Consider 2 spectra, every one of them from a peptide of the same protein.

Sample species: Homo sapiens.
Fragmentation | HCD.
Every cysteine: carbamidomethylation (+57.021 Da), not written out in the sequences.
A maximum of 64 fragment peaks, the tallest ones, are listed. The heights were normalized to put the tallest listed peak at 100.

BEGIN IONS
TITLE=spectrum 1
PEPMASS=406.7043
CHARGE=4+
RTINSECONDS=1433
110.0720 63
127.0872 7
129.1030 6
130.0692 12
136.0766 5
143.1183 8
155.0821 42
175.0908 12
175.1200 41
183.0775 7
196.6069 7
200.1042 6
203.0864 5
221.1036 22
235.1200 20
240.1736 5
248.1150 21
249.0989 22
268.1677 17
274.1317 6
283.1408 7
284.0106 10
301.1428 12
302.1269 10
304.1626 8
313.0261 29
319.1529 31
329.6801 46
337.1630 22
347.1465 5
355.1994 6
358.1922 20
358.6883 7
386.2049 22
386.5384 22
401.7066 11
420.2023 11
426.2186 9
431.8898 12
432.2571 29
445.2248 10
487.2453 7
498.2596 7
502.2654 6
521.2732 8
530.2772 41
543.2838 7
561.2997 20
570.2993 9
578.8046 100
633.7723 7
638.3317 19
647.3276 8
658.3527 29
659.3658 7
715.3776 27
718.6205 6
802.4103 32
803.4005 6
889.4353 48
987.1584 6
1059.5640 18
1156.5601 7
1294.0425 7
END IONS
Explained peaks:
110.0720  Imm-H
127.0872  internal PG-CO
155.0821  internal PG
175.0908  a2
175.1200  y1
200.1042  internal AQ
203.0864  b2
235.1200  internal HP
268.1677  internal PGL
304.1626  y2
329.6801  y5++
337.1630  internal AQH
355.1994  internal PEK
358.1922  y6++
386.2049  y11+++
386.5384  y11+++ isotope
401.7066  y7++
420.2023  internal QHPG
431.8898  y12+++
432.2571  y3
445.2248  y8++
498.2596  y14+++
521.2732  y10-H2O++
530.2772  y10++
543.2838  y4-H2O
561.2997  y4
570.2993  y11-NH3++
578.8046  y11++
638.3317  y12-H2O++
647.3276  y12++
658.3527  y5
715.3776  y6
802.4103  y7
889.4353  y8
1059.5640  y10
ID: MAQHPGLSSGPEKER
Estimated probability: 0.99

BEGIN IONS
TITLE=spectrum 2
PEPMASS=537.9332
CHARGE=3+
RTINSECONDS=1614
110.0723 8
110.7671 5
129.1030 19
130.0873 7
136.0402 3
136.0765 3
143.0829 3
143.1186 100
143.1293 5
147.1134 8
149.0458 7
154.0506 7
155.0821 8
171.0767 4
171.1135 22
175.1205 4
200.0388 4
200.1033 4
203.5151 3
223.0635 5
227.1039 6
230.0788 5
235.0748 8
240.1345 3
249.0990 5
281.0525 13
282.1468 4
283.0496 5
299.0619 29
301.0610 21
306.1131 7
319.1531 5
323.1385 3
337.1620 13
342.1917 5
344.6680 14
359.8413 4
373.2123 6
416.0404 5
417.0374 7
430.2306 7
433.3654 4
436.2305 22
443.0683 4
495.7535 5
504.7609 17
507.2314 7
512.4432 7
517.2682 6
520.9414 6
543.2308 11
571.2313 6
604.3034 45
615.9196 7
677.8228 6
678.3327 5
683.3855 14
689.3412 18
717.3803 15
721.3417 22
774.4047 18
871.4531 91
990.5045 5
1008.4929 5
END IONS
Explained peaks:
110.0723  Imm-H
129.1030  y1-H2O
130.0873  y1-NH3
143.1186  a2
147.1134  y1
155.0821  internal PG
171.1135  b2
200.1033  internal AQ
227.1039  internal PE
235.0748  internal SM(ox)
240.1345  b3-H2O
306.1131  internal SM(ox)A
337.1620  internal AQH
373.2123  y3
430.2306  y4
436.2305  y9++
495.7535  b10-H2O++
504.7609  y10++
517.2682  y5
604.3034  y6
677.8228  y13++
689.3412  y14-CH4SO++
717.3803  y7
721.3417  y14++
774.4047  y8
871.4531  y9
990.5045  y10-H2O
1008.4929  b10
ID: GLSM(ox)AQHPGLSSGPEK
Estimated probability: 0.99

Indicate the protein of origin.
rRNA methyltransferase 1, mitochondrial (MRM1, Q6IN84).

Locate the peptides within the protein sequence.
GLSMAQHPGLSSGPEK (332-347), MAQHPGLSSGPEKER (335-349).

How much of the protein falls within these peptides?
Covered: 18 of 353 residues = 5%.